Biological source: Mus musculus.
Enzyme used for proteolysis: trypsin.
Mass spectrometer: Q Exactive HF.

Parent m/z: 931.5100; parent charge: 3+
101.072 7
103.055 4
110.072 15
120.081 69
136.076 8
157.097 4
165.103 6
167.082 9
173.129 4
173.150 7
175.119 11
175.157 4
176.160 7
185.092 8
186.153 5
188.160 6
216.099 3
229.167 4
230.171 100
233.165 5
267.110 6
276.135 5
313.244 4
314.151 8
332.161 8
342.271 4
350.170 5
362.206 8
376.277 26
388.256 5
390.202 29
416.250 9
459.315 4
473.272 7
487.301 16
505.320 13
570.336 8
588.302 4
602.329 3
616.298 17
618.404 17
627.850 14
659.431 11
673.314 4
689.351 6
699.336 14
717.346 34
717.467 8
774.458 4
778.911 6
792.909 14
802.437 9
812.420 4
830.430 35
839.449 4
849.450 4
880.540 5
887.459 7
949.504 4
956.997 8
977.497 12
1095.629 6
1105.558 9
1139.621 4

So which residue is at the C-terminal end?
K, lysine.

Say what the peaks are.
[(376.277, "y1"), (505.320, "y2"), (618.404, "y3"), (717.467, "y4"), (880.540, "y5"), (1095.629, "y7"), (416.250, "b1"), (473.272, "b2"), (570.336, "b6^2"), (627.850, "b7^2"), (792.909, "b11^2"), (849.450, "b12^2"), (956.997, "b14^2"), (388.256, "a1"), (839.449, "int. PPK[TMT6plex]DDG"), (136.076, "Y immonium"), (230.171, "intact tag")]

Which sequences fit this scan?
[TMT6plex]-WGPPK[TMT6plex]DDGGSEITNYVLEK[TMT6plex]
Assignment confidence: 0.99
Not ruled out: none in contention

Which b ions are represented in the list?
b1, b2, b6, b7, b11, b12 and b14.